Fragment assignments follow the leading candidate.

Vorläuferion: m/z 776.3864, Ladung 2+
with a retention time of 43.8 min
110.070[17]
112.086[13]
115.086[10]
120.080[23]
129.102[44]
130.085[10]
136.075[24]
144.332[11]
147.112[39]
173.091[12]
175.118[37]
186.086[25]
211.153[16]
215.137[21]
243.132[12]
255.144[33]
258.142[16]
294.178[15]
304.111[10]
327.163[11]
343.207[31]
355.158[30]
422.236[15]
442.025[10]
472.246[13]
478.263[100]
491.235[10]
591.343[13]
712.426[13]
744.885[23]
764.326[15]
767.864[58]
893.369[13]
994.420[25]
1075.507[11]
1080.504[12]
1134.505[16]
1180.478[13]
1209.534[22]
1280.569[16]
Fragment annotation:
112.09,imm(R-17)
120.08,imm(F)
136.08,imm(Y)
175.12,y(1)
255.14,y(2)-17
343.21,y(3)
472.25,y(4)
767.86,parent-17^2+
1080.50,b(9)
1209.53,b(10)
1280.57,b(11)
Proposed peptide: RVYAQEFGEEAPR
Probability: 90%
Monoisotopic mass: 1550.7478 Da
Matched intensity: 33%
Cleavages seen: 4 of 12
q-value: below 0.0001
Protein match: Galactokinase (galk1, A0A671VEI1)
Position in protein: 17-29
Order not fixed by the main ion series: R1-E9
Looks chimeric with: ELEDATESADAMNR (2+), giving b(2) 243.13, y(4) 491.24, y(7) 764.33, y(8) 893.37, y(9) 994.42, y(11) 1180.48

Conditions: The sample was obtained from Sparus aurata. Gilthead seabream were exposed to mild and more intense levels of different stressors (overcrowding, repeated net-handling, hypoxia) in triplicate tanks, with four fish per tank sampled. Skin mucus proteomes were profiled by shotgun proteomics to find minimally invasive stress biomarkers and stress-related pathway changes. Peptides were generated by digestion with trypsin. Instrument: Q Exactive.